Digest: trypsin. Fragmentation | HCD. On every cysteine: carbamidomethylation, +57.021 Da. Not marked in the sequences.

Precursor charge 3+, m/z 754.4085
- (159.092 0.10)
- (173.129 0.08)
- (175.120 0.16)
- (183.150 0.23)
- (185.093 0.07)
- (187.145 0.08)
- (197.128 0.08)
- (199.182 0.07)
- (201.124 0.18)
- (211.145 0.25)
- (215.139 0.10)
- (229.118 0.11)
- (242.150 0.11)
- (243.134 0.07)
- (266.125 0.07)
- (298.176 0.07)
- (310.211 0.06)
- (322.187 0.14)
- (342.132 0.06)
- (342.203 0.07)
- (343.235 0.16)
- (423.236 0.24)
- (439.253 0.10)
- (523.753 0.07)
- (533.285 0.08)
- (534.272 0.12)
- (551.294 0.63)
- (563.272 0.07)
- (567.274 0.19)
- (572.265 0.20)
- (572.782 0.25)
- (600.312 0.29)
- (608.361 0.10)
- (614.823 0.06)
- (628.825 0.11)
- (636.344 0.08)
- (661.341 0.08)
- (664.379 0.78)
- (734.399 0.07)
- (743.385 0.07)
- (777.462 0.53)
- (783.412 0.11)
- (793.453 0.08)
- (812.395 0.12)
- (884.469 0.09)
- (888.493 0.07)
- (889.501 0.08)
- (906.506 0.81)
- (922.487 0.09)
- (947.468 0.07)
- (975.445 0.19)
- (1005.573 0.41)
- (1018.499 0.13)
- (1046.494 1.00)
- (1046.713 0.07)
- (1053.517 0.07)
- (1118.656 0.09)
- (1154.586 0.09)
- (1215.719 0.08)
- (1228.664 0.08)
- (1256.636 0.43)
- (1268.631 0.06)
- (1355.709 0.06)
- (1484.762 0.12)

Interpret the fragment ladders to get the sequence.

The precursor at m/z 754.4085 with charge 3+ has a neutral mass of 2260.204 Da.

The y series goes from the C-terminus, and its starting value is water plus a proton (19.018):
y1 175.120: +156.102 = R
y2 322.187: +147.067 = F
y3 423.236: +101.049 = T
y4 551.294: +128.058 = Q
y5 664.379: +113.085 = L/I
y6 777.462: +113.083 = L/I
y7 906.506: +129.044 = E
y8 1005.573: +99.067 = V
y9 1118.656: +113.083 = L/I
y10 1215.719: +97.063 = P
From the final y ion to the whole peptide (MH+): 1045.49 = a gap of unknown composition

With a proton (1.007) as the starting point, the b ladder from the N-terminus reads:
b? 600.312: +599.305 = a gap of unknown composition
b? 812.395: +212.083 = a gap (could be D + P, in either order)
b? 975.445: +163.050 = Y
b? 1046.494: +71.049 = A
b? 1256.636: +210.142 = a gap (could be L/I + P, in either order)
b? 1355.709: +99.073 = V
b? 1484.762: +129.053 = E

Partial sequence: <gap 599.305><gap 212.083>YAPLVELLQTFR. L is written for L/I.

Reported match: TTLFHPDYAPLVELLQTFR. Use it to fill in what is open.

599.305: TTLFH, 599.307 by calculation
212.083: PD, 212.080 by calculation
Calculated mass 2260.189 Da; observed 2260.204 Da.

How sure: 99%
Interpreted peaks:
  175.120 y1
  183.150 internal PL-CO
  185.093 b2-H2O
  187.145 internal TL-CO
  197.128 internal TL-H2O
  201.124 internal VE-CO
  211.145 internal PL
  215.139 internal TL
  229.118 internal VE
  242.150 internal LQ
  243.134 internal EL
  298.176 b3-H2O
  310.211 internal PLV
  322.187 y2
  342.203 internal LVE
  423.236 y3
  439.253 internal PLVE
  523.753 b9^2+
  533.285 y4-H2O
  534.272 y4-NH3
  551.294 y4
  563.272 b10-H2O^2+
  600.312 b5
  608.361 y10^2+
  628.825 b11^2+
  664.379 y5
  777.462 y6
  812.395 b7
  888.493 y7-H2O
  889.501 y7-H2O M+1
  906.506 y7
  947.468 a8
  975.445 b8
  1005.573 y8
  1018.499 a9
  1046.494 b9
  1118.656 y9
  1215.719 y10
  1256.636 b11
  1355.709 b12
  1484.762 b13